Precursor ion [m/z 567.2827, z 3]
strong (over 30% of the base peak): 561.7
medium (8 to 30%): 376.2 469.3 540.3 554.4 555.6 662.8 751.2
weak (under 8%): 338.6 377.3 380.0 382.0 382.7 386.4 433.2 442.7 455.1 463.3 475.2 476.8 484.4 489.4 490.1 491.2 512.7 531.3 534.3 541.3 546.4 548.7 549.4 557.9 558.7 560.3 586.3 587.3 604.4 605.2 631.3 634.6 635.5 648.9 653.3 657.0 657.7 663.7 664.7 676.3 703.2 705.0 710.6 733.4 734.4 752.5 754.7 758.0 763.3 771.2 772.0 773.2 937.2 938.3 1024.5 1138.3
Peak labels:
376.2: y1 +K[+229.1629]
676.3: y3 +NW
763.3: y4 +S
751.2: b4
937.2: b5 +W
469.3: b5++
1024.5: b6 +S
1138.3: b7 +N
662.8: b8++ or y8++
377.3: y1 isotope
938.3: b5 isotope
Suggested sequence: [+229.1629]-M[+15.9949]DC[+57.0215]VWSNWK[+229.1629]
Probability correct: 99%
Alternatives: nothing close
Molecular formula: C70[13C]8H116N16[15N]2O20S2 | Monoisotopic mass: 1698.8264 Da | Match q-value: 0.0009 | Measured neutral mass: 1698.826 Da | Stretches of unproven order: M1-V4

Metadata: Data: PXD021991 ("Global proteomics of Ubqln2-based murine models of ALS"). Organisms in this study: Homo sapiens and Mus musculus. Recorded for this sample: material: hippocampus; tmt channels: Ubqln2 knockout and wild type littermates mixed; method: TMT10-plex SPS-MS3, Orbitrap Fusion; fraction: 6. The sample was digested using trypsin. The technique used to fragment the peptides was CID. Expect fragment mass errors of up to 0.5 m/z.